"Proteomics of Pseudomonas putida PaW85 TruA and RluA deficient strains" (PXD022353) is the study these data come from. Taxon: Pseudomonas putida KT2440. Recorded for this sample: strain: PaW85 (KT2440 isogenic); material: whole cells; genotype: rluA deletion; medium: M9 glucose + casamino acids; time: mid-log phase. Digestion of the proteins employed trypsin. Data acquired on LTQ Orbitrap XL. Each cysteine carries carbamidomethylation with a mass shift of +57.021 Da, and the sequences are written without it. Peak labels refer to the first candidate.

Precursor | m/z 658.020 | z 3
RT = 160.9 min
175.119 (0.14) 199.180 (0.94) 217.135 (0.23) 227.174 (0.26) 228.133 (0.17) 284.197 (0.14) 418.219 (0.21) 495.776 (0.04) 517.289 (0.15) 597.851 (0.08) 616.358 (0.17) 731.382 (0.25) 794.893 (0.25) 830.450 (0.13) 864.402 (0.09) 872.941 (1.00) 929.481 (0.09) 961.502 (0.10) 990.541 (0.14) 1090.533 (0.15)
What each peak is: 175.12 [y1], 199.18 [a2], 227.17 [b2], 228.13 [internal GVA], 284.20 [b3], 418.22 [y3], 517.29 [y4], 616.36 [y5], 731.38 [y6], 794.89 [y14++], 830.45 [y7], 872.94 [y16++], 929.48 [y17++], 1090.53 [y9]
Candidate sequences: {"IIGVAQGNKEMVDVVGWR isolated at M+1": "90%"}
Elemental formula: C87H143N25O25S
Bonds covered: 11 of 17
Precursor neutral mass: 1971.038 Da (M+1 peak)
Residues whose order the peaks leave open: A5-K9, E10-M11, G16-W17